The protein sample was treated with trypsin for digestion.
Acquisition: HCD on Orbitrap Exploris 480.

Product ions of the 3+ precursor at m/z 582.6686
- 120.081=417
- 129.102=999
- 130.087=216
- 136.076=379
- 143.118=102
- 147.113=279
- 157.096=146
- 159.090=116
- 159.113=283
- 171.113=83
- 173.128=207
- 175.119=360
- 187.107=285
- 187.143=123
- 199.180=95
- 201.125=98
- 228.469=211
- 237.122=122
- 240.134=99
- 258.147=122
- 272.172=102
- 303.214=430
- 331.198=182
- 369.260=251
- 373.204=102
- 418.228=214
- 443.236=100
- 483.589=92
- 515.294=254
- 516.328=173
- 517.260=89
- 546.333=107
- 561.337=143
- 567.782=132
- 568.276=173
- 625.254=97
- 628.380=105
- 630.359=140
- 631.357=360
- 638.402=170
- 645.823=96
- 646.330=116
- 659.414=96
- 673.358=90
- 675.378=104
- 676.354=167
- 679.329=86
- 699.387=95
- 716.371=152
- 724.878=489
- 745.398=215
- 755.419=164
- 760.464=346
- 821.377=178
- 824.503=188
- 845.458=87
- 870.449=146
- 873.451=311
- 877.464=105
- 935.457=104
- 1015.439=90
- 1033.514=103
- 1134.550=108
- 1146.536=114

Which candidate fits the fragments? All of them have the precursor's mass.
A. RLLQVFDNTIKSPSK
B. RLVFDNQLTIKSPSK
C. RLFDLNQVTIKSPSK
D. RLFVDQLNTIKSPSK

Answer B: RLVFDNQLTIKSPSK. In terms of matched b and y ions, the counts are 6 for A, 12 for B, 6 for C and 8 for D.

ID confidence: very strong, 99%
Labelled peaks:
120.08  imm(F)
129.10  y1-H2O
130.09  y1-NH3
147.11  y1
157.10  y3-H2O^2+
331.20  y3
369.26  b3
373.20  b6^2+
418.23  y4
516.33  b4
546.33  y5
631.36  b5
659.41  y6
699.39  b12-H2O^2+
745.40  b6
760.46  y7
845.46  a7
873.45  b7